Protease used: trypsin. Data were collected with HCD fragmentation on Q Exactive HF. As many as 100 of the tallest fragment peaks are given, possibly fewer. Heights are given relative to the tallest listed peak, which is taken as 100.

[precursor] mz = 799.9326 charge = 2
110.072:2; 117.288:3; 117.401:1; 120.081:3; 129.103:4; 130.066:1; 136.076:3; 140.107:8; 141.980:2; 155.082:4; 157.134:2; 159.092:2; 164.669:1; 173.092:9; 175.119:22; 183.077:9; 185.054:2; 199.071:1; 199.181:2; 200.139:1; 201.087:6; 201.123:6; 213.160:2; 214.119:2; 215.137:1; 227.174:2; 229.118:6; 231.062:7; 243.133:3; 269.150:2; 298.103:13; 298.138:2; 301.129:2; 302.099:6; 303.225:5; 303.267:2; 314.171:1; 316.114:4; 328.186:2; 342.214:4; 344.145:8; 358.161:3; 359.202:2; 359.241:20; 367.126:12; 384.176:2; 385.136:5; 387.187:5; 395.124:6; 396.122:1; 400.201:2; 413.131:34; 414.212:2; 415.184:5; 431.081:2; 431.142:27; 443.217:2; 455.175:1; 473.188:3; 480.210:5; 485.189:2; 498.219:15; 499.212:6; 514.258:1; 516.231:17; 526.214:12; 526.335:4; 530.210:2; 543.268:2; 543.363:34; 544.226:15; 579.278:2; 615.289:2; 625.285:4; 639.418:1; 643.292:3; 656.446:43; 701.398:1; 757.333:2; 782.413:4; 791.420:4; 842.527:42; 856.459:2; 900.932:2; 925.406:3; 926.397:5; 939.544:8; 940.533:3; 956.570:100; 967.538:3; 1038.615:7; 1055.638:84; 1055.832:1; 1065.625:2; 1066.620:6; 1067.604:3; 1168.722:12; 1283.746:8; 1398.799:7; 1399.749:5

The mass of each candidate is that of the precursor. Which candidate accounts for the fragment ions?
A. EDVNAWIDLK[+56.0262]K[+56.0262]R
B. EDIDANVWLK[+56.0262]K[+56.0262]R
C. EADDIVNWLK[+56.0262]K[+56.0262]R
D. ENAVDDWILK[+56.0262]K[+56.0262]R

Choice C (EADDIVNWLK[+56.0262]K[+56.0262]R).

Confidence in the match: good
Identified fragments: Imm-W (159.09), a2 (173.09), y1 (175.12), b2-H2O (183.08), b2 (201.09), int. DI-CO (201.12), int. IV (213.16), int. VN (214.12), int. DI (229.12), int. DD (231.06), b3-H2O (298.10), int. NW (301.13), int. ADD (302.10), b3 (316.11), int. DIV (328.19), y2-NH3 (342.21), int. DDI (344.15), y2 (359.24), int. VNW (400.20), b4-H2O (413.13), int. NWL (414.21), int. ADDI (415.18), b4 (431.14), int. DDIV (443.22), a5 (516.23), b5-H2O (526.21), y3-NH3 (526.34), y3 (543.36), b5 (544.23), b6-H2O (625.29), y4-NH3 (639.42), b6 (643.29), y4 (656.45), b7 (757.33), prec-NH3++ (791.42), y5 (842.53), b8-H2O (925.41), b8-NH3 (926.40), y6-NH3 (939.54), y6 (956.57), y7-NH3 (1038.62), y7 (1055.64), y8 (1168.72), y9 (1283.75)